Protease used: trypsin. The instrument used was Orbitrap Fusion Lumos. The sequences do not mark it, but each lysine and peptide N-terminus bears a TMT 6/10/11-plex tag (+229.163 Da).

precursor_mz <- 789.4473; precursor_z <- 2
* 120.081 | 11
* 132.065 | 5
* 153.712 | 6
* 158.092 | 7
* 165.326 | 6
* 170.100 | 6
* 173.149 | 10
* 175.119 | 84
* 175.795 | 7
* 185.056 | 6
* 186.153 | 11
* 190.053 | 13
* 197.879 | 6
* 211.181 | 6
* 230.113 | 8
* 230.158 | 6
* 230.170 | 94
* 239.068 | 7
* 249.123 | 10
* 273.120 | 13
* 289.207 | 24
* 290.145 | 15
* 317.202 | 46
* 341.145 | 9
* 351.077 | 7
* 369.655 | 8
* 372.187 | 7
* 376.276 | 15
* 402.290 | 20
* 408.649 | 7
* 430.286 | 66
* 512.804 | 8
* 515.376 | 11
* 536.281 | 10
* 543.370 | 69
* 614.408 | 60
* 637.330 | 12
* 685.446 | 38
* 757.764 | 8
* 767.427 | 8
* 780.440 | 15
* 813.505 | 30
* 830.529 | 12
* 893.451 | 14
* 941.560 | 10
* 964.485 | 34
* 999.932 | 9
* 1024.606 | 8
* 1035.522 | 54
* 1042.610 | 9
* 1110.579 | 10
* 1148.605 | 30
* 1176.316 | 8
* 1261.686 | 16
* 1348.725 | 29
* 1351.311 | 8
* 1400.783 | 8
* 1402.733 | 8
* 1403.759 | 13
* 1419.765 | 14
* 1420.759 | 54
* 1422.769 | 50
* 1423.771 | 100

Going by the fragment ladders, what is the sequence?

The precursor at m/z 789.4473 with charge 2+ has a neutral mass of 1576.880 Da.

y series, C-terminal residue first, counted from water plus a proton (19.018):
y1 175.119: +156.101 = R
y2 290.145: +115.026 = D
y4 536.281: +246.136 = perhaps F + V (order unknown)
y5 637.330: +101.049 = T
y7 893.451: +256.121 = perhaps Q + Q
y8 964.485: +71.034 = A
y9 1035.522: +71.037 = A
y10 1148.605: +113.083 = L/I
y11 1261.686: +113.081 = L/I
Delta (MH+ - last y): 316.20 = S with the terminal +229.16

b series (read from the N-terminus; start 1.007, a proton):
b1 317.202: +316.195 = S with the terminal +229.16
b2 430.286: +113.084 = L/I
b3 543.370: +113.084 = L/I
b4 614.408: +71.038 = A
b5 685.446: +71.038 = A
b6 813.505: +128.059 = Q
b7 941.560: +128.055 = Q
b8 1042.610: +101.050 = T
b? 1403.759: +361.149 = a gap of unknown composition
From the last b ion to the whole peptide (MH+, less water): 156.12 = R

The steps fix SLLAAQQT<gap 246.136>DR, where a mass stands for residues that they leave open. L = Leu or Ile.

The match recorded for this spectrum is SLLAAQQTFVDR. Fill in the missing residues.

The gap of 246.136 is FV, calculated 246.137.
Calculated mass 1576.878 Da; observed 1576.880 Da.

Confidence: firm
Peak labels:
mz,ion
120.081,immonium F
158.092,y1-NH3
175.119,y1
230.113,internal QT
230.170,tag ion
249.123,internal TF
273.120,y2-NH3
289.207,a1
290.145,y2
317.202,b1
372.187,y3-NH3
402.290,a2
430.286,b2
515.376,a3
536.281,y4
543.370,b3
614.408,b4
637.330,y5
685.446,b5
780.440,parent-H2O^2
813.505,b6
893.451,y7
941.560,b7
964.485,y8
1024.606,b8-H2O
1035.522,y9
1042.610,b8
1148.605,y10
1261.686,y11
1403.759,b11